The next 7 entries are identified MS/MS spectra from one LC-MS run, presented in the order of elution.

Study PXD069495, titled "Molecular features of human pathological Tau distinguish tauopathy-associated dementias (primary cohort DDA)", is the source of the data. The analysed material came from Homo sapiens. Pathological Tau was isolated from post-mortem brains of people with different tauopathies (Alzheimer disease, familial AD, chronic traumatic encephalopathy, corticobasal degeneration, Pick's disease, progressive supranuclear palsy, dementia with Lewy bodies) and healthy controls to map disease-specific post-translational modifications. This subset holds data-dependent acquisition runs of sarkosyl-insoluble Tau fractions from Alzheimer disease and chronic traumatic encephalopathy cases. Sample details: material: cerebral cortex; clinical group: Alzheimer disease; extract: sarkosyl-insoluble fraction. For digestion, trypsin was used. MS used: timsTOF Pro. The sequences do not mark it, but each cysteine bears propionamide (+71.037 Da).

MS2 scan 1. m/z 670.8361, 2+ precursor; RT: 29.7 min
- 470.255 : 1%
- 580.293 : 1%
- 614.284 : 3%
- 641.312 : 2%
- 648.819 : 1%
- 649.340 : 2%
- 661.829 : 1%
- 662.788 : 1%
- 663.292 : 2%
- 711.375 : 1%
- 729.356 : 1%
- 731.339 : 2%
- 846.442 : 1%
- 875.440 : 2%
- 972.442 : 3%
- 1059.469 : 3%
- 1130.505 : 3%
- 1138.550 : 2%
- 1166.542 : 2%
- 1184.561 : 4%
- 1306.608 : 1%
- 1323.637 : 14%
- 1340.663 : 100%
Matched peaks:
- p-H2O++, 661.83
- b6+, 711.38
- y5+, 731.34
- a9+, 1138.55
- b9+, 1166.54
- y9+, 1184.56
- p+, 1340.66
Potential peptides: {"RPNLETYYER": "90%"}
Monoisotopic mass: 1339.6521 Da; Neutral mass: 1339.658 Da

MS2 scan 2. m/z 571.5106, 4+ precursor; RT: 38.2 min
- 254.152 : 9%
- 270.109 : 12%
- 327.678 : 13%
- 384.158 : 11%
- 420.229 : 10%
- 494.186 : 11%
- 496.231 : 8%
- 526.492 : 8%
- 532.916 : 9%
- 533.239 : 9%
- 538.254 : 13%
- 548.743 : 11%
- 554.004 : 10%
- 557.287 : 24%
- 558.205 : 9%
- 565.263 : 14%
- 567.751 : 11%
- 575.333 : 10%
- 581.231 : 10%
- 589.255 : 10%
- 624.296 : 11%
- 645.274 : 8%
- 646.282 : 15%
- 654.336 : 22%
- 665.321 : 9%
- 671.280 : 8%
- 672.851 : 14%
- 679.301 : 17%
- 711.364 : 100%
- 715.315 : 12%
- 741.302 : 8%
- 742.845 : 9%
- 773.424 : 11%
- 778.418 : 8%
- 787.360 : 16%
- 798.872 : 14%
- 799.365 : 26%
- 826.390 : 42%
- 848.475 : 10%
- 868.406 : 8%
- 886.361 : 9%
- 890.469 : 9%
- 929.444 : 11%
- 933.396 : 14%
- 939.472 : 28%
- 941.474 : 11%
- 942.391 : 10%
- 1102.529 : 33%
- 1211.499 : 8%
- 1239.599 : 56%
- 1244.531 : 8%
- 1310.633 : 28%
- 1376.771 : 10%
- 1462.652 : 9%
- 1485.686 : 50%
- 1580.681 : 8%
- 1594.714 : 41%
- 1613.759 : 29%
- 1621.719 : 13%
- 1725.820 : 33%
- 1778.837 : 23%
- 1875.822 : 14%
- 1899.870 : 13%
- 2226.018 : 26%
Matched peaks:
- b3+, 270.11
- y5++, 327.68
- b4+, 384.16
- y3+, 420.23
- y13+++, 538.25
- y4+, 557.29
- b5+, 558.21
- y5+, 654.34
- b6+, 671.28
- y6+, 711.36
- y12++, 742.85
- y7+, 826.39
- y8+, 939.47
- y9+, 1102.53
- y10+, 1239.60
- y11+, 1310.63
- y13-H2O+, 1594.71
- y14+, 1725.82
- y15+, 1899.87
- y18+, 2226.02
Potential peptides: {"GPDNCIQCAHYIDGPHCVK": "99%"}
Monoisotopic mass: 2282.0031 Da; Neutral mass: 2282.013 Da

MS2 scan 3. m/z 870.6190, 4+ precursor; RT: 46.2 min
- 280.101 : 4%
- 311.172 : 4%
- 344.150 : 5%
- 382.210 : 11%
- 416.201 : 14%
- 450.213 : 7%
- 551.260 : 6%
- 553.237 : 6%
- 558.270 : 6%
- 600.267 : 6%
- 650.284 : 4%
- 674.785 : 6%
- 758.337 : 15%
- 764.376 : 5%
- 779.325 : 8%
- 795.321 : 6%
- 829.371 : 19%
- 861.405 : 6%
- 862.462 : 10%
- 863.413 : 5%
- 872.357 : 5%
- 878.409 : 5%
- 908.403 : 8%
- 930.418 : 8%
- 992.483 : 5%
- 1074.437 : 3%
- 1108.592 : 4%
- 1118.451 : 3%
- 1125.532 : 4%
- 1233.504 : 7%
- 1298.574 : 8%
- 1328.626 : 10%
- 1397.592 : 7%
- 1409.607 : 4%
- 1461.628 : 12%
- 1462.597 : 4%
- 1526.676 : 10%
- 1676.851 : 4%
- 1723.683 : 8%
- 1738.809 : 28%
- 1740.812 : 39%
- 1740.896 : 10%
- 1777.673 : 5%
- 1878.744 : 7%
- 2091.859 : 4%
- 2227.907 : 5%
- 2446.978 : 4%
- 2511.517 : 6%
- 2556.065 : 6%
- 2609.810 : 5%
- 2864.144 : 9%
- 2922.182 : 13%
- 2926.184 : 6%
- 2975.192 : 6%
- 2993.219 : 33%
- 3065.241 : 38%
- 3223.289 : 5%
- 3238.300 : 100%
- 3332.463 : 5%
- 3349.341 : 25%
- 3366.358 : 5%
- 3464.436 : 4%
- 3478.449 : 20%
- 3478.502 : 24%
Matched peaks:
- b3+, 416.20
- b5+, 558.27
- y4+, 600.27
- y6+, 758.34
- y7+, 829.37
- y8+, 930.42
- y10+, 1233.50
- y12+, 1461.63
- y15+, 1878.74
- y17+, 2091.86
- y24+, 2922.18
- y25-H2O+, 2975.19
- y25+, 2993.22
- y27+, 3238.30
- y28-NH3+, 3349.34
- y28+, 3366.36
Potential peptides: {"IQCAAGYEQSEHNVCQDIDECTAGTHNCR": "99%"}
Monoisotopic mass: 3478.4395 Da; Neutral mass: 3478.447 Da

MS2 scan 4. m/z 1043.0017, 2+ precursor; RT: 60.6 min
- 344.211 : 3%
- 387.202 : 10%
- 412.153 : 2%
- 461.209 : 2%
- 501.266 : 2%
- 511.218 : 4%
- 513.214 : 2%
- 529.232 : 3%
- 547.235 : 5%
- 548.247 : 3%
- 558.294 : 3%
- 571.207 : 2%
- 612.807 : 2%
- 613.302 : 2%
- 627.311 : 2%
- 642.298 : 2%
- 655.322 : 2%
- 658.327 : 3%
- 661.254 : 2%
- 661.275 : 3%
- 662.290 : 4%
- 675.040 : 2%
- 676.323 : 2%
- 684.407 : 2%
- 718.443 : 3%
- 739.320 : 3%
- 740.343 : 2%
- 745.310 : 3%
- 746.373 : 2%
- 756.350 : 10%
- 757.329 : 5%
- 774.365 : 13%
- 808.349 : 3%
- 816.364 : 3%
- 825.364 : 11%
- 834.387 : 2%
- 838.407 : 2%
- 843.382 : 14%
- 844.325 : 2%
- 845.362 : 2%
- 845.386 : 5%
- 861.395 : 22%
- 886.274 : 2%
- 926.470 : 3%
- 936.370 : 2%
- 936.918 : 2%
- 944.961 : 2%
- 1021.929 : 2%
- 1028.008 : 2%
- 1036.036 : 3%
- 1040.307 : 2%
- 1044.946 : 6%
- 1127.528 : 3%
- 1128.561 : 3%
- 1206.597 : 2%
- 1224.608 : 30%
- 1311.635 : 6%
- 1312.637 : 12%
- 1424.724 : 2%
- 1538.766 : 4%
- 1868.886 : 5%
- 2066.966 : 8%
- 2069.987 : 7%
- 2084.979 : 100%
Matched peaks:
- y3+, 387.20
- b6-H2O+, 529.23
- b6+, 547.24
- y10++, 612.81
- y5-H2O+, 642.30
- b7+, 661.28
- a8+, 746.37
- b8-H2O+, 756.35
- b8-NH3+, 757.33
- b8+, 774.37
- b9-H2O+, 843.38
- b9+, 861.40
- y10-H2O+, 1206.60
- y10+, 1224.61
- y11+, 1311.64
- y12+, 1424.72
- y13+, 1538.77
Potential peptides: {"SEGSSVNLSPPLEQCVPDR": "90%"}
Monoisotopic mass: 2083.9844 Da; Neutral mass: 2083.989 Da

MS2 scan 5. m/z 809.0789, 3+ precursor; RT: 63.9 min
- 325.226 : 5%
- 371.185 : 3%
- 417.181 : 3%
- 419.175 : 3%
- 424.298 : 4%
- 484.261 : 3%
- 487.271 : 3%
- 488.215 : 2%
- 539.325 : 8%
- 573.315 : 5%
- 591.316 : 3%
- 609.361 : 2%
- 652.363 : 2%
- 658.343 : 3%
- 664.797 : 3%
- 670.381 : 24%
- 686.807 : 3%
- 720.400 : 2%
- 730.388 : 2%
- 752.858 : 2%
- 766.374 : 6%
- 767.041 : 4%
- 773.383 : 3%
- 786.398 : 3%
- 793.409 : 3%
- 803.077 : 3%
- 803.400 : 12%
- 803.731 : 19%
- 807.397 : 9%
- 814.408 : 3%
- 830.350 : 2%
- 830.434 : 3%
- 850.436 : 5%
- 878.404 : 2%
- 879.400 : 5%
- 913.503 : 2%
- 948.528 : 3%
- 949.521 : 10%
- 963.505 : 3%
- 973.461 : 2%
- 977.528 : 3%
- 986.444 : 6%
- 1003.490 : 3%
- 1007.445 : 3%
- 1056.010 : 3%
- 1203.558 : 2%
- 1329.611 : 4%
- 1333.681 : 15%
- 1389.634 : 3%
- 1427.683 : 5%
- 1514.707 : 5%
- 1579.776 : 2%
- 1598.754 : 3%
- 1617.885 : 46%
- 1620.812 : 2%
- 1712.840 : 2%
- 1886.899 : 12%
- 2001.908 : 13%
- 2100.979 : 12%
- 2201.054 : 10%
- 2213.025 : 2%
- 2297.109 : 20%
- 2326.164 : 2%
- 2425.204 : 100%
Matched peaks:
- b3+, 325.23
- int(PCF), 419.18
- b4+, 424.30
- b5+, 539.33
- y10++, 664.80
- y19+++, 766.37
- p-H2O+++, 803.08
- p-NH3+++, 803.40
- p-NH3+++ isotope, 803.73
- y13++, 807.40
- y11+, 1427.68
- y12+, 1514.71
- y14+, 1712.84
- y15+, 1886.90
- y16+, 2001.91
- y17+, 2100.98
- y19+, 2297.11
- p+, 2425.20
Potential peptides: {"KPVVDCVVSVPCFYTDAERR": "90%"}
Monoisotopic mass: 2424.1930 Da; Neutral mass: 2424.215 Da

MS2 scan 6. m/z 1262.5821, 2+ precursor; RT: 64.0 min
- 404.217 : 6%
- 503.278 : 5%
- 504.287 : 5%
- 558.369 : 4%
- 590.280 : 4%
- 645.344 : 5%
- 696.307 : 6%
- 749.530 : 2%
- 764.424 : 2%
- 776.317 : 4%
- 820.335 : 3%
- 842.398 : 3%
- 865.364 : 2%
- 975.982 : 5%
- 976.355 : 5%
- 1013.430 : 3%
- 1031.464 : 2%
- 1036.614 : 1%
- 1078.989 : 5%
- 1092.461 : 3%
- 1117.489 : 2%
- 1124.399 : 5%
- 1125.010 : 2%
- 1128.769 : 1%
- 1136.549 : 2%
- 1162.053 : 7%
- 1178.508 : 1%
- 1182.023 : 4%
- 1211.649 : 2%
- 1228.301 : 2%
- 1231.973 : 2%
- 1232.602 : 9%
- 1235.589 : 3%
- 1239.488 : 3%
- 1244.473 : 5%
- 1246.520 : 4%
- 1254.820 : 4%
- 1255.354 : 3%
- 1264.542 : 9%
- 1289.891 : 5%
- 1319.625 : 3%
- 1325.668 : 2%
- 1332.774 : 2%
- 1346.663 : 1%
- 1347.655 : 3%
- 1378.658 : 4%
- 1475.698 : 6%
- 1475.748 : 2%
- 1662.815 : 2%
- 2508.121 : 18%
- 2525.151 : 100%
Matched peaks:
- y3+, 404.22
- y4+, 503.28
- b7+, 776.32
- b10-H2O+, 1031.46
- b11+, 1178.51
- y10+, 1232.60
- y11+, 1346.66
- y12+, 1475.70
Potential peptides: {"TTVETEDSSVENPEQDLFVEQK": "90%"}
Monoisotopic mass: 2523.1500 Da; Neutral mass: 2523.150 Da

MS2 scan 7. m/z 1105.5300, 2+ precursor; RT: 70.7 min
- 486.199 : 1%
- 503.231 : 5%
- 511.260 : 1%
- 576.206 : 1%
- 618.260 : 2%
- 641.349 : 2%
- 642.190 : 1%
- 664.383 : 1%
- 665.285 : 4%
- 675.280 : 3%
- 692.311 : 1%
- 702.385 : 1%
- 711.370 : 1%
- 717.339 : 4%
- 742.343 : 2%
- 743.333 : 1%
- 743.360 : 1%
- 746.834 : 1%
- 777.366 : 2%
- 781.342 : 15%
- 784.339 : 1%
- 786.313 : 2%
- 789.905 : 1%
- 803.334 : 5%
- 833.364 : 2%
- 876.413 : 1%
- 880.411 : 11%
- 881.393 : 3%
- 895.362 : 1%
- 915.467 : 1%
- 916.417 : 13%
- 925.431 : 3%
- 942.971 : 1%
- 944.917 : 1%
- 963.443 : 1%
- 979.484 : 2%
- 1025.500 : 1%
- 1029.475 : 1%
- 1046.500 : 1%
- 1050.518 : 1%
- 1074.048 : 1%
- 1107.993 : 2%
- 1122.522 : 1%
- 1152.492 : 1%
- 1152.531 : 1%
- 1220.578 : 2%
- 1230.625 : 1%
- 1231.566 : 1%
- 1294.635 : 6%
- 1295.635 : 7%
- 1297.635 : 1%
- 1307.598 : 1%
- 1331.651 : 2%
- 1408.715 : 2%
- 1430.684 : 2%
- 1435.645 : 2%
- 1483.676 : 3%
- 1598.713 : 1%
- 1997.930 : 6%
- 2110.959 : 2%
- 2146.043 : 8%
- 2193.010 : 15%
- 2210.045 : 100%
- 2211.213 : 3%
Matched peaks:
- b4+, 511.26
- y6+, 665.29
- y14++, 742.34
- y8+, 925.43
- y14+, 1483.68
- y15+, 1598.71
Potential peptides: {"YYLATDPM(ox)SGAVFLSDSNSR": "90%"}
Monoisotopic mass: 2208.9997 Da; Neutral mass: 2209.045 Da